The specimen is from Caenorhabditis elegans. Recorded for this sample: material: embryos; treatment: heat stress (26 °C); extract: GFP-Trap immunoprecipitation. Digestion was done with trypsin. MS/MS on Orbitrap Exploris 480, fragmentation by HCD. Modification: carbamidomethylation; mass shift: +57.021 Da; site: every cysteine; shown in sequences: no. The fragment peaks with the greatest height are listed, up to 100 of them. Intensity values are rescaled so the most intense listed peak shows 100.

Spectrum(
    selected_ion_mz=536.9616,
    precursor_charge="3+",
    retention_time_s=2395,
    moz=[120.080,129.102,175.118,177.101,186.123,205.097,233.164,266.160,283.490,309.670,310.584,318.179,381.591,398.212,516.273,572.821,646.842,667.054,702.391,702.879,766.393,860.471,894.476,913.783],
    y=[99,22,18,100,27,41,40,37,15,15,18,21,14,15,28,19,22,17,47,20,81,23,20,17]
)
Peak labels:
175.118 → y1+ +R
766.393 → y6+
894.476 → y7+ +K
516.273 → y8++ +H
572.821 → y9++ +I
702.879 → y11++ +LF
205.097 → b2+ +GF
318.179 → b3+ +L
702.391 → y6-CH4SO+
177.101 → a2+
266.160 → internal HK
120.080 → Imm-F
Top candidate: GFLFIHKPAM(ox)YIR (99%)
PTMs: oxidation on M10
Formula: C78H117N19O16S
Calculated monoisotopic mass: 1607.8646 Da
Precursor error: -1.0 ppm
Explained intensity: 68%
Backbone bonds with an ion: 7 of 12
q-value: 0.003
Residues the ladder does not order: G1-F2, P8-I12